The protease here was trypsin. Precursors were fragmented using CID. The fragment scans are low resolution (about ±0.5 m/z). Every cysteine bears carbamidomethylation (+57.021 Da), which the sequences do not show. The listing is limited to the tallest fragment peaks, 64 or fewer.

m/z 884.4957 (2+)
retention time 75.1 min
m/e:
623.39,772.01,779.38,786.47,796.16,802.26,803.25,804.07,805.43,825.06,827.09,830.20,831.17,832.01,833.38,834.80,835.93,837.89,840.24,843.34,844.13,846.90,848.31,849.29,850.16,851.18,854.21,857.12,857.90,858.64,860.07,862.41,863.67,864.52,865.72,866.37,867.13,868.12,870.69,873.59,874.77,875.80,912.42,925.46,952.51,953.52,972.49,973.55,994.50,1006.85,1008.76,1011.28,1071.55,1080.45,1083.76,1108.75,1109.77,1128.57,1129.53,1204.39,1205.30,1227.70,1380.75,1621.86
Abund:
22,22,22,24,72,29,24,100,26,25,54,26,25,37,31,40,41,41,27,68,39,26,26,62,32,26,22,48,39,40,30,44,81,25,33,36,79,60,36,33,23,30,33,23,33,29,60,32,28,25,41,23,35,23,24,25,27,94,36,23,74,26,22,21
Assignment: LNLEAVGVEVDQIGAIK
How sure: 0.90
Modified residues: none
Formula: C78H134N20O26
Calculated monoisotopic mass: 1766.9778 Da
Mass error: -0.5 ppm
Backbone bonds with an ion: 7 of 16
Matched peaks: y_11 1128.57; y_8 843.34; y_9 972.49; y_11 iso1 1129.53; y_10 1071.55; y_9 iso1 973.55; y_12 1227.70; b_9 925.46; b_8-NH3 779.38; b_13 1380.75; b_6-NH3 623.39; b_16 1621.86